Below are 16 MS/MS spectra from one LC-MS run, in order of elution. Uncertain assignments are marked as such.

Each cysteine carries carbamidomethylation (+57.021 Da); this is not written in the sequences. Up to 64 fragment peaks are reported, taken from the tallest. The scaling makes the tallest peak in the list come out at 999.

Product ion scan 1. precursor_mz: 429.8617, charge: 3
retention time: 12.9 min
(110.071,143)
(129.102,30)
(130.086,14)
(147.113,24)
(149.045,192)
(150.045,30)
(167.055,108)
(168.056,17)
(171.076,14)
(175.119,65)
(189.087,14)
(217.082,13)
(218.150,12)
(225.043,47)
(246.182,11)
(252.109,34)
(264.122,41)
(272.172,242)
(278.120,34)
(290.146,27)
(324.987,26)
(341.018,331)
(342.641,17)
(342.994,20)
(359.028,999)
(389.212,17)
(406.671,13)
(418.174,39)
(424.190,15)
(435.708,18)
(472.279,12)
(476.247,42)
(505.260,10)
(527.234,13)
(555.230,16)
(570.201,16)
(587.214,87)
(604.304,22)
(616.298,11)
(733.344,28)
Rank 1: QGS(-18.01)YHEQSVDR (confidence 70%)
Peaks accounted for:
175.119	y1
290.146	y2
389.212	y3
476.247	y4
604.304	y5
733.344	y6
435.708	y7++
418.174	b4
555.230	b5
278.120	b5++
342.641	b6++
406.671	b7++
527.234	a5
424.190	parent-NH3+++
110.071	Imm-H

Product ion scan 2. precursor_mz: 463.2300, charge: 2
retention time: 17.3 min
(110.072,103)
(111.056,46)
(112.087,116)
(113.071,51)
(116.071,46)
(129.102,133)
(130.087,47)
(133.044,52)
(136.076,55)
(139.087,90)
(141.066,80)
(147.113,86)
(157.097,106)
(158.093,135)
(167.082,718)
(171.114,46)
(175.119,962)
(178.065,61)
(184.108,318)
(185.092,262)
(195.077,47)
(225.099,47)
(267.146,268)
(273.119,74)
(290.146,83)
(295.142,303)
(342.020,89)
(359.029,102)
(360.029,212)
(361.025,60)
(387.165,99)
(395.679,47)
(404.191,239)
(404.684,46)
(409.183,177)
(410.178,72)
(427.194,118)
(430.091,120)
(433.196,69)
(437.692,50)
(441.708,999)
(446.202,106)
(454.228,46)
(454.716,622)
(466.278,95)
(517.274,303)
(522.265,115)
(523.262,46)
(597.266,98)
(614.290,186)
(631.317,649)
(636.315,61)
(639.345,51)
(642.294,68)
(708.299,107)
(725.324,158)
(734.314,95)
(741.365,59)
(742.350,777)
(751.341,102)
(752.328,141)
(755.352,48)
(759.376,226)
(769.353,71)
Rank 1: QPS(-18.01)NNLDR (confidence 75%)
Peaks accounted for:
175.119	y1
290.146	y2
517.274	y4
631.317	y5
295.142	b3
409.183	b4
636.315	b6
751.341	b7
158.093	y1-NH3
273.119	y2-NH3
614.290	y5-NH3
734.314	b7-NH3
267.146	a3
454.228	parent-H2O++
454.716	parent-NH3++
112.087	Imm-R-NH3

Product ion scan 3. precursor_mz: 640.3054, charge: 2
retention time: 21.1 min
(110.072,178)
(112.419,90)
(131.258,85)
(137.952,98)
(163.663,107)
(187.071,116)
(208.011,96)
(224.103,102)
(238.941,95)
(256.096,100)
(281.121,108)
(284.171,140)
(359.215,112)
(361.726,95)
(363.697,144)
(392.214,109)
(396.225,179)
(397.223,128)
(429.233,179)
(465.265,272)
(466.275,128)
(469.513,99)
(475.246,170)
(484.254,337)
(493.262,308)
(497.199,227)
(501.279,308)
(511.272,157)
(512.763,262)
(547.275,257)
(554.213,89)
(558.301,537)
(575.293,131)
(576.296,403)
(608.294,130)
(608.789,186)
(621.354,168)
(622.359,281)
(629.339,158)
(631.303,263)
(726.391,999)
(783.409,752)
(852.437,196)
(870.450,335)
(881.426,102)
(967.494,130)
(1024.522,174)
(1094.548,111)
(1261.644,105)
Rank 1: GES(-18.01)GPSGPAGPTGAR (confidence 90%)
PTMs: dehydration on S3 | Error: +0.8 ppm | Residues the ladder does not order: G1-E2, P11-R15
Peaks accounted for:
501.279	y5
558.301	y6
629.339	y7
726.391	y8
363.697	y8++
783.409	y9
392.214	y9++
870.450	y10
967.494	y11
484.254	y11++
1024.522	y12
512.763	y12++
547.275	y13++
187.071	b2
256.096	b3
497.199	b6
852.437	y10-H2O
475.246	y11-H2O++
631.303	parent-H2O++
224.103	internal S(-18.01)GP

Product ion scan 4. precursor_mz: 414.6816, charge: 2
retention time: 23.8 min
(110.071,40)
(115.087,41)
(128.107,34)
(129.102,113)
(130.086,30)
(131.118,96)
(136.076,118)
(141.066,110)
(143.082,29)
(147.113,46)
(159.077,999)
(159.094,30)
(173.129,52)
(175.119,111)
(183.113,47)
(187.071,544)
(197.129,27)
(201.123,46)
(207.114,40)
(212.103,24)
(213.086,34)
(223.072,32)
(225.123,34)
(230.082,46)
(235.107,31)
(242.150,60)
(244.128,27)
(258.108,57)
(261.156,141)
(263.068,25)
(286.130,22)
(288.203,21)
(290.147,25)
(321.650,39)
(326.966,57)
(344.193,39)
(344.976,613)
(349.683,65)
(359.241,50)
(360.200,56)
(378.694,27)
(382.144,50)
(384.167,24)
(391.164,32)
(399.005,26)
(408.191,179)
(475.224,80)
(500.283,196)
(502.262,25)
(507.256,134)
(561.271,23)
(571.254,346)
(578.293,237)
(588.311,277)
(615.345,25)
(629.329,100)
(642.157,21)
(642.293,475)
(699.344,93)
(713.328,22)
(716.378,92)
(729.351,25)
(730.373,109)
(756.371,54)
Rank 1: DAAYM(+15.99)NK (confidence 99%)
PTMs: oxidation on M5 | Error: +0.4 ppm | Specificity: one end was not made by the enzyme | Residues the ladder does not order: none
Peaks accounted for:
147.113	y1
261.156	y2
408.191	y3
571.254	y4
286.130	y4++
642.293	y5
321.650	y5++
713.328	y6
187.071	b2
258.108	b3
129.102	y1-H2O
130.086	y1-NH3
244.128	y2-NH3
344.193	y3-CH4SO
391.164	y3-NH3
507.256	y4-CH4SO
578.293	y5-CH4SO
159.077	a2
115.087	internal AA-CO
143.082	internal AA
207.114	internal AY-CO
235.107	internal AY
382.144	internal AYM(+15.99)
136.076	Imm-Y

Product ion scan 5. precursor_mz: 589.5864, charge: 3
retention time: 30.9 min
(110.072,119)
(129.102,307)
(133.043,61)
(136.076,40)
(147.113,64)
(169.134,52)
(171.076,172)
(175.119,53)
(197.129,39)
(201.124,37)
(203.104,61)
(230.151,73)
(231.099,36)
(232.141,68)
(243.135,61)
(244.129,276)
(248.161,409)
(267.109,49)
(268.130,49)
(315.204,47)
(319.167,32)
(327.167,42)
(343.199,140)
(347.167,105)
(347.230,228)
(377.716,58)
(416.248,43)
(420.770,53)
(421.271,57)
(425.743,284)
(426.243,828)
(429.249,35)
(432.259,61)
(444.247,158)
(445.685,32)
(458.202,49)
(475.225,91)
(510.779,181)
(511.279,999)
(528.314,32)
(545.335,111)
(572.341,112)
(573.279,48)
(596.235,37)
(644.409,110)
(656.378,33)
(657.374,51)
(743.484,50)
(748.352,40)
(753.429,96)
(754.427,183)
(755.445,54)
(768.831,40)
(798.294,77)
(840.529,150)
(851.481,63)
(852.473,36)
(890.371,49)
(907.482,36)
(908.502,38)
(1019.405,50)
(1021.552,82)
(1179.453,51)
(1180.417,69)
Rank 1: TECRDIDECLQN(+0.98)GR (confidence 90%)
PTMs: deamidation on N12 | Error: +0.8 ppm | Residues the ladder does not order: T1-E2, C3-D7
Peaks accounted for:
175.119	y1
232.141	y2
347.167	y3
475.225	y4
748.352	y6
768.831	y12++
231.099	b2
890.371	b7
445.685	b7++
1019.405	b8
1179.453	b9
458.202	y4-NH3
203.104	a2
133.043	Imm-C(cam)

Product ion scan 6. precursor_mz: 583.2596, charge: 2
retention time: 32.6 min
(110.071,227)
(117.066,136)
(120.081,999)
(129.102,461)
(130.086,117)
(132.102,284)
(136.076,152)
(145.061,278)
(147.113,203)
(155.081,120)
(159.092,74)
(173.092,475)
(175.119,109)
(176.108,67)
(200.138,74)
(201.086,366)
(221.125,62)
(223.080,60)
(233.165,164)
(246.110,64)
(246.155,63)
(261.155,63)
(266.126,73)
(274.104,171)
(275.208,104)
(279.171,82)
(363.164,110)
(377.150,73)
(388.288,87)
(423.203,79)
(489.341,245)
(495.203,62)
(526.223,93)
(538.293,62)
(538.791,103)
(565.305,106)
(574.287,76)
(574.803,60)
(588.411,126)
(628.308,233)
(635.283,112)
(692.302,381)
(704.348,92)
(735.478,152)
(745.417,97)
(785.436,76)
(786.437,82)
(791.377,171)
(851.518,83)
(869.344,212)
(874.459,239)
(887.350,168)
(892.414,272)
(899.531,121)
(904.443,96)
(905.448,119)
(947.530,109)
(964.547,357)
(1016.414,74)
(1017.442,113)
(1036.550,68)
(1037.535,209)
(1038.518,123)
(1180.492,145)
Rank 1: SGETSGHSGSFL (confidence 99%)
PTMs: none | Error: -0.1 ppm | Specificity: one end was not made by the enzyme | Residues the ladder does not order: S1-G2, S5-S10
Peaks accounted for:
132.102	y1
279.171	y2
791.377	y8
892.414	y9
145.061	b2
274.104	b3
887.350	b10
869.344	b10-H2O
1016.414	b11-H2O
117.066	a2
246.110	a3
110.071	Imm-H
120.081	Imm-F

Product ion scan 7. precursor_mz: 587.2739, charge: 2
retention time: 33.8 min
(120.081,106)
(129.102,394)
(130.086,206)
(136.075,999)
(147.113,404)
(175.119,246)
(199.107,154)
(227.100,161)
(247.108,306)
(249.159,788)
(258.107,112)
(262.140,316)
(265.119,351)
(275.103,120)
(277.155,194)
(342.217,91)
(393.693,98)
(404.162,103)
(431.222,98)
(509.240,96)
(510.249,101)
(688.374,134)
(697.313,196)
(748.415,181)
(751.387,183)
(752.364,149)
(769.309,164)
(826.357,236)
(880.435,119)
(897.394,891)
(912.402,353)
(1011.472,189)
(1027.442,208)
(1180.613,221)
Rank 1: YLAEVAAGDDK with a sodium ion in place of a proton (+21.982 Da) (unlocalised) (confidence 90%)
Peaks accounted for:
147.113	y1
262.140	y2
697.313	y7
826.357	y8
897.394	y9
277.155	b2
912.402	b9
1027.442	b10
129.102	y1-H2O
130.086	y1-NH3
249.159	a2
136.075	Imm-Y

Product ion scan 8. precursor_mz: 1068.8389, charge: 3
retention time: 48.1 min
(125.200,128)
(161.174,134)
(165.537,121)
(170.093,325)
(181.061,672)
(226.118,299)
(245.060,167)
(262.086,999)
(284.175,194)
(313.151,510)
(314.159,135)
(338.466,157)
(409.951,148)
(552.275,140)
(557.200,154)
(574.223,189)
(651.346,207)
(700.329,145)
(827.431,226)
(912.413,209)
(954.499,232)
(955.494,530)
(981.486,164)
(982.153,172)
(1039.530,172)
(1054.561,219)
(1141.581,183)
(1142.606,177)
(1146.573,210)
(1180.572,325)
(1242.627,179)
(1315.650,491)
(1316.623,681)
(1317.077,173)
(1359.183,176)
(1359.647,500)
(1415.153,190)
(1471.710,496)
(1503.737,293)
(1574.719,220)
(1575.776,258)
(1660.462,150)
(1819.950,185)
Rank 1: NM(+15.99)PQSPAAVNTGVSTSAACTTSVQSDDLLHK isolated at M+1 (confidence 90%)
PTMs: oxidation on M2 | Residues the ladder does not order: N1-M2, P3-Q4, P6-V9, N10-T15, S16-A17, C19-T20, S25-L29, H30-K31
Peaks accounted for:
284.175	y2
827.431	y7
955.494	y8
1054.561	y9
1141.581	y10
1242.627	y11
1503.737	y13
1574.719	y14
1146.573	y22++
1315.650	y26++
1359.183	y27++
981.486	y29+++
262.086	b2
574.223	b5
912.413	b9
1471.710	b15
245.060	b2-NH3
557.200	b5-NH3
226.118	internal PQ
313.151	internal PQS

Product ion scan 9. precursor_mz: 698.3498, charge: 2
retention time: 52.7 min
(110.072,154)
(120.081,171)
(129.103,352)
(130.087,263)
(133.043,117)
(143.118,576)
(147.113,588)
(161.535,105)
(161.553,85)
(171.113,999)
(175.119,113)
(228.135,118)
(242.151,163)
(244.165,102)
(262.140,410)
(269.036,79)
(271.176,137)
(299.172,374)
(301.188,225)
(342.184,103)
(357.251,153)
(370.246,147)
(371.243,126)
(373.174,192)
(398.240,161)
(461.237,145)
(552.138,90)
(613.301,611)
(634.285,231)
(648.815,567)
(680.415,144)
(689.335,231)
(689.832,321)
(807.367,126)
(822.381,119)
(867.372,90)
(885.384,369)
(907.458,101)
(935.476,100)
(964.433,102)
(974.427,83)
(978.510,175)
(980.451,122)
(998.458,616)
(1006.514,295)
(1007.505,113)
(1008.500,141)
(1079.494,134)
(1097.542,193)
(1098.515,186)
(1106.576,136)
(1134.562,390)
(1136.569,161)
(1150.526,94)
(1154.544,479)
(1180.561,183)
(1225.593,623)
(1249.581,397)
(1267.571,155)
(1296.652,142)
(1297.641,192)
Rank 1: VAAGVLCELAQDK, carrying a sodium ion in place of a proton (+21.982 Da) at an undetermined site (confidence 90%)
Peaks accounted for:
147.113	y1
262.140	y2
461.237	y4
885.384	y7
998.458	y8
1097.542	y9
1154.544	y10
1225.593	y11
613.301	y11++
648.815	y12++
171.113	b2
242.151	b3
299.172	b4
398.240	b5
822.381	b8
935.476	b9
1006.514	b10
1134.562	b11
1249.581	b12
129.103	y1-H2O
130.087	y1-NH3
373.174	y3-NH3
867.372	y7-H2O
980.451	y8-H2O
143.118	a2
271.176	a4
370.246	a5
978.510	a10
689.335	parent-H2O++
689.832	parent-NH3++
228.135	internal AGV
133.043	Imm-C(cam)

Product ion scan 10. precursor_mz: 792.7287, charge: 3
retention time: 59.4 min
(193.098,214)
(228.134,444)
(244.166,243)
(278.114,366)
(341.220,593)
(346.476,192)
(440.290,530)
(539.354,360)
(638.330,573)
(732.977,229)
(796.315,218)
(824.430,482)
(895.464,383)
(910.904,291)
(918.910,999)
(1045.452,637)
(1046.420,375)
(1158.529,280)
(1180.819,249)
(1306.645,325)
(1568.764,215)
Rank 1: VQLVVPGSCEGPQEASVGTGTFR isolated at M+1 (confidence 90%)
PTMs: only the fixed ones | Residues the ladder does not order: V1-Q2, P6-E10, G11-E14, S16-V17, G18-R23
Peaks accounted for:
638.330	y6
824.430	y8
895.464	y9
1306.645	y13
918.910	y18++
228.134	b2
341.220	b3
440.290	b4
539.354	b5

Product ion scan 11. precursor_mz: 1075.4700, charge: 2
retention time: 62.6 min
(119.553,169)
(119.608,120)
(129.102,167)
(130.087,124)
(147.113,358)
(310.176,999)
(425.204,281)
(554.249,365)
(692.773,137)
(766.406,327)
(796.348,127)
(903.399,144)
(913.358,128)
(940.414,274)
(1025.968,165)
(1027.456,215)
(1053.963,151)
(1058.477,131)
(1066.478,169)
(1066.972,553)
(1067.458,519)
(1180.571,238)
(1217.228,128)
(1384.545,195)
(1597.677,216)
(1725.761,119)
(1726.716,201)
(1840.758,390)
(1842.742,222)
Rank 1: TSQNSELNNMQDLVEDYK plus a sodium ion in place of a proton (+21.982 Da), site not determined (confidence 40%)
Peaks accounted for:
147.113	y1
310.176	y2
425.204	y3
554.249	y4
766.406	y6
903.399	y7
1384.545	b12
1725.761	b15
1840.758	b16
129.102	y1-H2O
130.087	y1-NH3
1066.478	parent-H2O++
1066.972	parent-NH3++

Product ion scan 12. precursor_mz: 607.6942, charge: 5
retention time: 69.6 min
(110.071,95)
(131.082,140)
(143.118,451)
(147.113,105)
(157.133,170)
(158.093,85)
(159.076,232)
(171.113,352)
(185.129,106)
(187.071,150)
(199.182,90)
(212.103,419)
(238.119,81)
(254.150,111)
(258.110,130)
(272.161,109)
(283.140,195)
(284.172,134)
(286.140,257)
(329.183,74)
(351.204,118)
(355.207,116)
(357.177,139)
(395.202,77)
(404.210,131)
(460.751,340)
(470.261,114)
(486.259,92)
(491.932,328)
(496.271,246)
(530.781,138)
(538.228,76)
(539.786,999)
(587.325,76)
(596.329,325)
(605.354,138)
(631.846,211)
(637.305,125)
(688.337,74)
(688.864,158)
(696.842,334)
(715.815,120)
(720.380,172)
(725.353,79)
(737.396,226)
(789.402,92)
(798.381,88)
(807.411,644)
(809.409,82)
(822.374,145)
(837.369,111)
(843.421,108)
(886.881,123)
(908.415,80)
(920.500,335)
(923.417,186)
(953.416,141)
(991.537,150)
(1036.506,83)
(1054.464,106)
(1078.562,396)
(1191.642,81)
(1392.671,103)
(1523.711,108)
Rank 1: VADALTNAVAHVDDMPNALSALSDLHAHK plus a potassium ion in place of a proton (+37.956 Da), site not determined (confidence 90%)
Peaks accounted for:
147.113	y1
284.172	y2
355.207	y3
605.354	y5
720.380	y6
807.411	y7
404.210	y7++
920.500	y8
460.751	y8++
991.537	y9
496.271	y9++
1078.562	y10
539.786	y10++
1191.642	y11
596.329	y11++
631.846	y12++
688.864	y13++
737.396	y14++
491.932	y14+++
171.113	b2
286.140	b3
357.177	b4
470.261	b5
715.815	b14++
886.881	b17++
789.402	y7-H2O
395.202	y7-H2O++
530.781	y10-H2O++
587.325	y11-H2O++
143.118	a2
329.183	a4
131.082	internal SA-CO
157.133	internal AL-CO
159.076	internal SA
185.129	internal AL
187.071	internal AD
212.103	internal PN
254.150	internal ALS-H2O
258.110	internal ADA
272.161	internal ALS
283.140	internal PNA
110.071	Imm-H

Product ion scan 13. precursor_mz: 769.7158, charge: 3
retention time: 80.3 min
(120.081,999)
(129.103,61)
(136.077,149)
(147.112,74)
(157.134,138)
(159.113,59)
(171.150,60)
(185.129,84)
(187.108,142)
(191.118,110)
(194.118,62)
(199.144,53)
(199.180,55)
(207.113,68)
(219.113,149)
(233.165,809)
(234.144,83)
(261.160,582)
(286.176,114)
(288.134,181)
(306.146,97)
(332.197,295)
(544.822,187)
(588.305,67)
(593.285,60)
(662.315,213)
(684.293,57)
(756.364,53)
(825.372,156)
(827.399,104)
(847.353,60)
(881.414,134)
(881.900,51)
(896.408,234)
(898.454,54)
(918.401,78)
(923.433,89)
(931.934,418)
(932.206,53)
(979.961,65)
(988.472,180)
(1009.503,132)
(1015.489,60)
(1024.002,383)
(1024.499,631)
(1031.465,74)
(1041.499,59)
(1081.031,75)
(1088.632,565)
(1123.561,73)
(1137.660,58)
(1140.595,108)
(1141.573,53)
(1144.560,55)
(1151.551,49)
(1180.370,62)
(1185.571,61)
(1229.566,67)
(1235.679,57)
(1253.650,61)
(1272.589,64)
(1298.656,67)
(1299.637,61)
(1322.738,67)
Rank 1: FLAITTDCLQLLAYGNQESK, carrying a sodium ion in place of a proton (+21.982 Da) at an undetermined site (confidence 70%); alternatively FLAITTDCLQILAYGNQESK with a sodium ion in place of a proton (+21.982 Da); the site is not settled (confidence 20%)
The I/L forms fit the peaks equally well.
Peaks accounted for (best match):
147.112	y1
234.144	y2
662.315	y6
825.372	y7
896.408	y8
1009.503	y9
881.414	y15++
931.934	y16++
988.472	y17++
1024.002	y18++
261.160	b2
332.197	b3
1185.571	b10
1298.656	b11
129.103	y1-H2O
923.433	y16-NH3++
979.961	y17-NH3++
1015.489	y18-NH3++
233.165	a2
157.134	internal LA-CO
185.129	internal LA
286.176	internal AIT
120.081	Imm-F
136.077	Imm-Y
1024.499	y18++ isotope

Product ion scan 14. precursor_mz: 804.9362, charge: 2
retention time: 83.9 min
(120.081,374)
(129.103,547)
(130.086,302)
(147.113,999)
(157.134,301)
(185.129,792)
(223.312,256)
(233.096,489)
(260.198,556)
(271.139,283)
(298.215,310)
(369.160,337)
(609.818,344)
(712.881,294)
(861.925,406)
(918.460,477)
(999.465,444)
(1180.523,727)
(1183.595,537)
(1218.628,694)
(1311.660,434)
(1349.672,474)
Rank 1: ALLQAILQTEDMLK + a sodium ion in place of a proton (+21.982 Da) (site open) (confidence 90%)
Peaks accounted for:
147.113	y1
260.198	y2
999.465	y8
1183.595	y10
1311.660	y11
712.881	y12++
185.129	b2
298.215	b3
1218.628	b11
1349.672	b12
129.103	y1-H2O
130.086	y1-NH3
157.134	a2

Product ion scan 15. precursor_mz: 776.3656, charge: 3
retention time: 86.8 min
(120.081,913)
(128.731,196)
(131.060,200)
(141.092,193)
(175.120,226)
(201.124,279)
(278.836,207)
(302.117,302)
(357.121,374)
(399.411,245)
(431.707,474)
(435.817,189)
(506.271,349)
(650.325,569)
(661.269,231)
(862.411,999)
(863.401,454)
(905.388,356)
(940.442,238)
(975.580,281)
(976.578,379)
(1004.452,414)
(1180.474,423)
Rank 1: P(+15.99)GMPFDLMVFVTNPDGSPAYR (confidence 75%); alternatively PGM(+15.99)PFDLMVFVTNPDGSPAYR (confidence 15%)
The peaks do not settle the modification site.
Peaks accounted for (best match):
175.120	y1
506.271	y4
650.325	y6
862.411	y8
431.707	y8++
302.117	b3
661.269	b6
905.388	b8
1004.452	b9
201.124	internal VT
120.081	Imm-F

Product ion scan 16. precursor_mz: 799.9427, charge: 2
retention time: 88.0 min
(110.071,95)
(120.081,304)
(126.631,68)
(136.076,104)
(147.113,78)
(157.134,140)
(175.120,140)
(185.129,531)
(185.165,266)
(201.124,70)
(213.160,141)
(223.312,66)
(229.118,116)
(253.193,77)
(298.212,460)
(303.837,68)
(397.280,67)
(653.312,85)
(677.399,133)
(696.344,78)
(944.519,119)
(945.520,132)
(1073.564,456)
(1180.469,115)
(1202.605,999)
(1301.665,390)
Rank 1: LALVEEN(-17.03)GIFELLR (confidence 70%)
Peaks accounted for:
175.120	y1
677.399	y5
944.519	y8
1073.564	y9
1202.605	y10
1301.665	y11
185.129	b2
298.212	b3
397.280	b4
157.134	a2
185.165	internal LV-CO
201.124	internal VE-CO
213.160	internal LV
229.118	internal VE
120.081	Imm-F
945.520	y8 isotope

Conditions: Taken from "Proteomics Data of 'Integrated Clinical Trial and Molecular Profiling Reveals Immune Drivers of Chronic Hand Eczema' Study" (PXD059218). Organism: Homo sapiens. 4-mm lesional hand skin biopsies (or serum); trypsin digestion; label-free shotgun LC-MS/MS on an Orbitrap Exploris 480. Recorded for this sample: material: skin. Enzyme used for proteolysis: trypsin. The spectra come from Orbitrap Exploris 480, and fragmentation was by HCD.